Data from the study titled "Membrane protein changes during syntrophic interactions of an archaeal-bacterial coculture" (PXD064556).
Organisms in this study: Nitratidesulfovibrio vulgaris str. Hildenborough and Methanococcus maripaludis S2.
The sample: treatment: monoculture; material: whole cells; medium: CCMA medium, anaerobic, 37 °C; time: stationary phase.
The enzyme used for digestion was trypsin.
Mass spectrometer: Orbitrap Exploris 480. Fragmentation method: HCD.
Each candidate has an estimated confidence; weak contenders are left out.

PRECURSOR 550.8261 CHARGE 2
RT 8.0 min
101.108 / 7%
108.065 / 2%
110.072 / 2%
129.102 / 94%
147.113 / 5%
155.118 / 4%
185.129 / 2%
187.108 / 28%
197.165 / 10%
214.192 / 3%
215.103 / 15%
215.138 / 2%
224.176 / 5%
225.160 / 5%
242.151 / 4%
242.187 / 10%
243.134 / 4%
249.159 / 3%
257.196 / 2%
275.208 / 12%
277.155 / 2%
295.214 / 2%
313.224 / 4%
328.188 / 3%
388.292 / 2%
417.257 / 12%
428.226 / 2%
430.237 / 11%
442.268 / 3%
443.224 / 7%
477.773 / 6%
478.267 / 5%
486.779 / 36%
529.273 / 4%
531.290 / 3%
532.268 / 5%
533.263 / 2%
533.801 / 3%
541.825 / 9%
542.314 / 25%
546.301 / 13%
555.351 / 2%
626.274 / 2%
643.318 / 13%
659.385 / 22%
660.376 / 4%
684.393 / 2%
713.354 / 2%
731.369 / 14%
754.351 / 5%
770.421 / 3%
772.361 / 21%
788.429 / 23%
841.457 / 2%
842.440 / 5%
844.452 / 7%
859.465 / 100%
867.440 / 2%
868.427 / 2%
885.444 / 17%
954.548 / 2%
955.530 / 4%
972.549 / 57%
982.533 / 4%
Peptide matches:
* KLAELENRK [secure]
Molecular formula: C47H85N15O15
Monoisotopic mass: 1099.6350 Da
Share of listed intensity explained: 71%
Bonds covered: 7 of 8
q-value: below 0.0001
Source protein: A-type ATP synthase subunit I (atpI, Q6LYF2)
Residues: 129-137
Species: Methanococcus maripaludis
Measured neutral mass: 1099.638 Da
Ion assignments: a1 101.108, y1-H2O 129.102, y1 147.113, internal LA 185.129, a2 214.192, internal EL-CO 215.138, b2-H2O 224.176, b2-NH3 225.160, b2 242.187, internal EL 243.134, b3-H2O 295.214, b3 313.224, y3 417.257, y7^2 430.237, b4 442.268, b8^2 477.773, y8-NH3^2 478.267, y8^2 486.779, y4-NH3 529.273, prec-H2O^2 541.825, prec-NH3^2 542.314, y4 546.301, b5 555.351, y5 659.385, b6 684.393, y6-H2O 770.421, y6 788.429, y7-H2O 841.457, y7-NH3 842.440, y7 859.465, b8 954.548, y8-NH3 955.530, y8 972.549
Probable co-eluting peptide: DVIENTSGHK/2 at m/z 550.27, with b2 215.103, b3 328.188, y4 428.226, y6 643.318, y7 772.361, y8 885.444